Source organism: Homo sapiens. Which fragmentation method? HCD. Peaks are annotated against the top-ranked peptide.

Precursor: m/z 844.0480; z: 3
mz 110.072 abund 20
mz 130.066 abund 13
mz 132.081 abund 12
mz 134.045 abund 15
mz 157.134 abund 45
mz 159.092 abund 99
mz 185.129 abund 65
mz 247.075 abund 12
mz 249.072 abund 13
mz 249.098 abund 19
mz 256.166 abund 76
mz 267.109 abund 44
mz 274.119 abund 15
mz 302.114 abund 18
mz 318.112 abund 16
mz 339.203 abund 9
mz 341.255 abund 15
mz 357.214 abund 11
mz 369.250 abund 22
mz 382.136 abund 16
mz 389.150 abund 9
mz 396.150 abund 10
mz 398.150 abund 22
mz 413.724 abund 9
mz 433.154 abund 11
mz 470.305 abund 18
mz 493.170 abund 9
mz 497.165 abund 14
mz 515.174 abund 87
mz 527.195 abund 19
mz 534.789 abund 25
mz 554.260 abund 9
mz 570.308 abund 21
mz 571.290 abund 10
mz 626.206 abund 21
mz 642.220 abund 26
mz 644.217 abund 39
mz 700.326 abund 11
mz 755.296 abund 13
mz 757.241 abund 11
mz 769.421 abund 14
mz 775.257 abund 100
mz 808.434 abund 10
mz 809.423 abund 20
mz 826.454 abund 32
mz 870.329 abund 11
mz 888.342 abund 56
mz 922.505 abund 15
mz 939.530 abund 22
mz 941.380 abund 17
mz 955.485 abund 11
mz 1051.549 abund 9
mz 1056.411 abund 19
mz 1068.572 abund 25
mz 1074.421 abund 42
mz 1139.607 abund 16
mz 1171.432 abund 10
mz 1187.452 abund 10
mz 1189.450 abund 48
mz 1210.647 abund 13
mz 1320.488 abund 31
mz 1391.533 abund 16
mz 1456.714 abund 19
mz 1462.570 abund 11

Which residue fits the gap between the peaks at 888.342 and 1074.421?
The gap amounts to 186.079; the matching residue is tryptophan (W) at residue mass 186.079.

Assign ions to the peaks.
134.05: y1 | 249.07: y2 | 515.17: y4 | 644.22: y5 | 775.26: y6 | 888.34: y7 | 1074.42: y8 | 1189.45: y9 | 1320.49: y10 | 1391.53: y11 | 1462.57: y12 | 185.13: b2 | 256.17: b3 | 369.25: b4 | 769.42: b8 | 939.53: b10 | 1068.57: b11 | 1139.61: b12 | 1210.65: b13 | 1456.71: b15 | 497.17: y4-18 | 626.21: y5-18 | 757.24: y6-18 | 870.33: y7-18 | 1056.41: y8-18 | 1171.43: y9-18 | 808.43: b9-18 | 809.42: b9-17 | 922.51: b10-17 | 1051.55: b11-17 | 157.13: a2 | 341.26: a4 | 247.08: internal MD | 249.10: internal EH-18 | 267.11: internal EH | 274.12: internal DW-28 | 302.11: internal DW | 318.11: internal AMD | 382.14: internal HED | 389.15: internal AAMD | 396.15: internal EHE | 398.15: internal MEH | 433.15: internal MDW | 527.20: internal MEHE | 110.07: H immonium | 159.09: W immonium

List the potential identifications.
ALALTGNQGIEAAMDWLMEHEDD (99%)

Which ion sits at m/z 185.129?
The peak at m/z 185.129 belongs to b2, i.e. the first 2 residues (AL), charge 1+.

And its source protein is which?
UBX domain-containing protein 1 (UBXN1, Q04323), residues 23 to 45.

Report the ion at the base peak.
That's y6 at m/z 775.257, in other words the last 6 residues (MEHEDD), charge 1+.

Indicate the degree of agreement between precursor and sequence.
Calculated m/z 844.0457 implies an error of +2.8 ppm.